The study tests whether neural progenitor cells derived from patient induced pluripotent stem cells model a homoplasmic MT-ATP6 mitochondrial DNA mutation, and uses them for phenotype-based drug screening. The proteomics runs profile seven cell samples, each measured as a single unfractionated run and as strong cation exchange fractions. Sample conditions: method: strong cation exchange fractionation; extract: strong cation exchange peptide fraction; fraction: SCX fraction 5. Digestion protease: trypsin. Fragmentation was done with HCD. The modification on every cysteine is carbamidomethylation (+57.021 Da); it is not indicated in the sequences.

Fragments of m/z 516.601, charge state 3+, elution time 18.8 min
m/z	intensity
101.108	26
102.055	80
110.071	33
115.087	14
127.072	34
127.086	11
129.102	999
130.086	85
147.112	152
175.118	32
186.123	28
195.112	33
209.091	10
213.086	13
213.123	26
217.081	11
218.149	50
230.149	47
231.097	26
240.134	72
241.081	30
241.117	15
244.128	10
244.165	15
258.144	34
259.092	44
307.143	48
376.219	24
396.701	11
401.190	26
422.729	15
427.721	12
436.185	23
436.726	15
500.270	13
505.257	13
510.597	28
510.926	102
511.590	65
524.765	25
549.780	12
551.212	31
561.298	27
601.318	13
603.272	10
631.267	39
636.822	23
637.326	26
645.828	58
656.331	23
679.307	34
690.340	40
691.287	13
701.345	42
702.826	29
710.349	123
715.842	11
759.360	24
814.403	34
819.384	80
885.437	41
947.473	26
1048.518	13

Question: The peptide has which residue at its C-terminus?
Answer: Lysine, written K.

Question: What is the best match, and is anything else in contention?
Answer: KEEITKEEEREK [confident]

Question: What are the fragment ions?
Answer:
129.102,y1-H2O
147.112,y1
710.349,y11²⁺
510.926,prec-NH3³⁺
130.086,y1-NH3
102.055,imm(E)
819.384,y6
240.134,b2-H2O
645.828,y10²⁺
230.149,a2
701.345,b11²⁺
690.340,y5
258.144,b2
510.597,prec-H2O³⁺
561.298,y4
401.190,y6-H2O²⁺
637.326,b10²⁺ M+1
947.473,y7
101.108,a1
524.765,y8²⁺
636.822,b10²⁺
241.117,b2-NH3
601.318,b5
1048.518,y8
500.270,b4